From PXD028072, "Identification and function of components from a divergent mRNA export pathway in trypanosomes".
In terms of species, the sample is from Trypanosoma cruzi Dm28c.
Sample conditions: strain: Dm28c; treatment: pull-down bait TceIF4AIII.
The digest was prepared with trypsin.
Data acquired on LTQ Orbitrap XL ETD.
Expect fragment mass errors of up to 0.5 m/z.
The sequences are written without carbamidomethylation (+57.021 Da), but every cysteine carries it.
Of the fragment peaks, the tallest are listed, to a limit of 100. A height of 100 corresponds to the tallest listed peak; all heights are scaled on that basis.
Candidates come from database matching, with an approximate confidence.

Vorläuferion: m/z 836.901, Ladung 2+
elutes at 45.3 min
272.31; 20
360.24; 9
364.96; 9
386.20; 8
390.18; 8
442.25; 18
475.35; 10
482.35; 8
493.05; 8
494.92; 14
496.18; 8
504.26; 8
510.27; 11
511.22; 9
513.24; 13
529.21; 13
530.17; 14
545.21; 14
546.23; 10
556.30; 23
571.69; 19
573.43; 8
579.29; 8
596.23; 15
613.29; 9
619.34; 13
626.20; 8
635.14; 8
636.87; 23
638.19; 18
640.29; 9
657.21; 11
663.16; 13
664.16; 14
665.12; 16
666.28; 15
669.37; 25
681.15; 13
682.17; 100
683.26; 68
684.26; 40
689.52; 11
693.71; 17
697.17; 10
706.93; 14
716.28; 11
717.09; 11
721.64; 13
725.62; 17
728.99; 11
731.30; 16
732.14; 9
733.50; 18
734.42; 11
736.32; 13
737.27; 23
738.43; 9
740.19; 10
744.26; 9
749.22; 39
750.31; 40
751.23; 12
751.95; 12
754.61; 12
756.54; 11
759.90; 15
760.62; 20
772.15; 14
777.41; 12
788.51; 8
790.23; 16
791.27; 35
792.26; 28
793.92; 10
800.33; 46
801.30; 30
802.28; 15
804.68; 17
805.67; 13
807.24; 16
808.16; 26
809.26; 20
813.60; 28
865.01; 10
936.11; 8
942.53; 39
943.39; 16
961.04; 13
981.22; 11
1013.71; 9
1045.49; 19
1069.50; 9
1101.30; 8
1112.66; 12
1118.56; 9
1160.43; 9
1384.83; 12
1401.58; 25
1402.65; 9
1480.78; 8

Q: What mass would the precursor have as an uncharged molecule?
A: Applying (m/z − 1.00728) × 2 yields 1671.787 Da.

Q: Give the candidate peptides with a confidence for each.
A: GVDECGIEGSGVAGIPR
Confidence: firm

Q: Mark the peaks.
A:
y2 or b3 272.31
y4 442.25
y5 513.24
y13^2+ 636.87
y7 669.37
b7 731.30
b7 isotope 732.14
y8 756.54
y9 813.60
y10 942.53
y10 isotope 943.39
y12 1112.66
b12 1160.43
y14 or b15 1401.58

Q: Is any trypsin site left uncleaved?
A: The peptide contains none.

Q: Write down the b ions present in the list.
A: b7 and b12.